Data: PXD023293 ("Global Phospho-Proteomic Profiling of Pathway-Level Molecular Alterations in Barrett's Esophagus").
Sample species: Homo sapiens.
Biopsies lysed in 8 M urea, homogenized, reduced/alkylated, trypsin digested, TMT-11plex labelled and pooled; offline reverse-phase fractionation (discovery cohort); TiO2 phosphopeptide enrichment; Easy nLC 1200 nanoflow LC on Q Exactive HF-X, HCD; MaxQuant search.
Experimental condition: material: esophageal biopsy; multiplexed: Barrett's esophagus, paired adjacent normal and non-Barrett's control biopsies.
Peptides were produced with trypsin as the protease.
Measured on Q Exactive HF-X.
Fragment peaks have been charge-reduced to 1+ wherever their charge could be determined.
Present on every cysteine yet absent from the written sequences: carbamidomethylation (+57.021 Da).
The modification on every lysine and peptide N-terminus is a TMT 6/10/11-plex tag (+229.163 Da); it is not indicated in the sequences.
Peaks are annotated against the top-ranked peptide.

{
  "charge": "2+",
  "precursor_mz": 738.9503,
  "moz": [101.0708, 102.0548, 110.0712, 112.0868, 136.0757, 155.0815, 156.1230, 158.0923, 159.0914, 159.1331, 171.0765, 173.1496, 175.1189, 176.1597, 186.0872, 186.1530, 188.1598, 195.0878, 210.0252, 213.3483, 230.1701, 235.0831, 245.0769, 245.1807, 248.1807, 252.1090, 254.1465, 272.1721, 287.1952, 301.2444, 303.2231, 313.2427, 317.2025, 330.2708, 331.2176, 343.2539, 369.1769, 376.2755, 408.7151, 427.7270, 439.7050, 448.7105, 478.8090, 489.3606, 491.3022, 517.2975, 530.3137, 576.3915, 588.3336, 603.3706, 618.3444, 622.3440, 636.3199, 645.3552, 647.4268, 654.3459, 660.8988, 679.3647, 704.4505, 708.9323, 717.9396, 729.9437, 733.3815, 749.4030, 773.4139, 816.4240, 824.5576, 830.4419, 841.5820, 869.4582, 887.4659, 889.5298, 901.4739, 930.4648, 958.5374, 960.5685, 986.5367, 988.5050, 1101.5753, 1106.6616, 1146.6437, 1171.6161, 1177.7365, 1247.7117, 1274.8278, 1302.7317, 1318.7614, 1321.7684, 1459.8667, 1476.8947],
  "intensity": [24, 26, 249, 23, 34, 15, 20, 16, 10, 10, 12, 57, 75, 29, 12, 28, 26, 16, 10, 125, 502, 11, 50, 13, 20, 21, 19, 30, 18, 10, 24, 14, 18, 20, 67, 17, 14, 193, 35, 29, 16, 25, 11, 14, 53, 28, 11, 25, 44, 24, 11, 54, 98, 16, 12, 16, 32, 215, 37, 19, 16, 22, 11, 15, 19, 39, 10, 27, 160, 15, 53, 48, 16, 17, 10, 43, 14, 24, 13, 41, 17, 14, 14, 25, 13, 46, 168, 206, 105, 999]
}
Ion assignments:
112.0868 → imm R-NH3
158.0923 → y1-NH3
175.1189 → y1
230.1701 → tag ion
272.1721 → y2
317.2025 → b1
478.8090 → y6^2+
603.3706 → b7^2+
636.3199 → b4
729.9437 → precursor-H2O^2+
749.4030 → b5
824.5576 → y5-NH3
841.5820 → y5
1106.6616 → b6
1476.8947 → precursor
Proposed peptides:
- SGFDIKVPR 90%
Elemental formula: C62[13C]8H115N15[15N]2O17
Monoisotopic mass: 1475.8866 Da
Intensity explained: 42%
Protein: Cytoplasmic FMR1-interacting protein 1 (CYFIP1, Q7L576)
Protein's organism: Homo sapiens
Measured neutral mass: 1475.886 Da
Stretches of unproven order: G2-F3